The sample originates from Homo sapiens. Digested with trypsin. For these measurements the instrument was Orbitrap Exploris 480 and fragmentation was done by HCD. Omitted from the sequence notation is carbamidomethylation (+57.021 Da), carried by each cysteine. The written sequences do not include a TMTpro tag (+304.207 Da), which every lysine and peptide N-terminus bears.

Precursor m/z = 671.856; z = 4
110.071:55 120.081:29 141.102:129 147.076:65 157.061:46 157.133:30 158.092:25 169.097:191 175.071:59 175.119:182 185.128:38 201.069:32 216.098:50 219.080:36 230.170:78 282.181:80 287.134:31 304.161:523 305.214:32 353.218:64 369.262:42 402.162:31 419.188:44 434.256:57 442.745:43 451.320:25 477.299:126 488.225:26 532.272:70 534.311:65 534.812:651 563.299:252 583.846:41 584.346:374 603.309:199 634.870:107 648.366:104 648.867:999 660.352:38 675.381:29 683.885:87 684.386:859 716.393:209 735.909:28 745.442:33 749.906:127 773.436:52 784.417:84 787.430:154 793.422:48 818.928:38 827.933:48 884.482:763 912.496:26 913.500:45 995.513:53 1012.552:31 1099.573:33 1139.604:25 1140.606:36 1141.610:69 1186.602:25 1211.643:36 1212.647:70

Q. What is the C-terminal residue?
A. R, arginine.

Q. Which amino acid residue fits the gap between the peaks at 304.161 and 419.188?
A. A difference of 115.027 is observed; it matches aspartate (D), residue mass 115.027.

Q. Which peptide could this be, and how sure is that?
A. KTDDVEAMSSQPALALDER (0.99)

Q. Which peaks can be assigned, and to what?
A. 175.12 -> y1; 304.16 -> y2; 419.19 -> y3; 532.27 -> y4; 603.31 -> y5; 716.39 -> y6; 787.43 -> y7; 884.48 -> y8; 442.75 -> y8^2+; 1099.57 -> y10; 1186.60 -> y11; 369.26 -> b1^2+; 477.30 -> b3^2+; 534.81 -> b4^2+; 584.35 -> b5^2+; 648.87 -> b6^2+; 684.39 -> b7^2+; 749.91 -> b8^2+; 793.42 -> b9^2+; 158.09 -> y1-17; 287.13 -> y2-17; 402.16 -> y3-17; 995.51 -> y9-17; 675.38 -> b7-18^2+; 784.42 -> b9-18^2+; 827.93 -> b10-18^2+; 141.10 -> int(PA-28); 147.08 -> int(SS-28); 157.06 -> int(SS-18); 157.13 -> int(AL-28); 169.10 -> int(PA); 175.07 -> int(SS); 185.13 -> int(AL); 201.07 -> int(MS-18); 216.10 -> int(SQ); 219.08 -> int(MS); 282.18 -> int(PAL); 353.22 -> int(PALA); 305.21 -> intact tag

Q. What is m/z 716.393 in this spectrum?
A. The ion y6 gives the peak at m/z 716.393; it corresponds to the last 6 residues (LALDER), charge 1+.

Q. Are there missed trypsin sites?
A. The count is 1, after K1.